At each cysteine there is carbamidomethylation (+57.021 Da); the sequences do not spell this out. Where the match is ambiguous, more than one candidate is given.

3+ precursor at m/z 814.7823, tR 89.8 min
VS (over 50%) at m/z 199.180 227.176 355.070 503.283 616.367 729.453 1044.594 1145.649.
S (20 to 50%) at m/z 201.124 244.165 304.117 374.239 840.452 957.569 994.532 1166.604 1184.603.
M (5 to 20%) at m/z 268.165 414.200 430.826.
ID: LIAELGQDLSGSITSDLILENIK
Confidence: 90%
Other candidates: nothing close
Modified residues: none; Chemical formula: C107H184N26O38; Share of listed intensity explained: 85%; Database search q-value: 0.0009; Species: Homo sapiens; Observed mass: 2441.325 Da; Residues whose order the peaks leave open: A3-D8, L9-S12, D16-L17, N21-K23
Peak labels: y3 374.24, y4 503.28, y5 616.37, y6 729.45, y8 957.57, y9 1044.59, y10 1145.65, b2 227.18, b8 840.45, b12 1184.60, b12-18 1166.60, a2 199.18, internal LS 201.12, internal TSD 304.12, internal LGQD 414.20

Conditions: Species: Homo sapiens. The sample: strain: THP-1; material: nuclear lysate; treatment: anti-QKI5 immunoprecipitation. The digestion used trypsin. MS2 spectra: HCD, acquired on Q Exactive.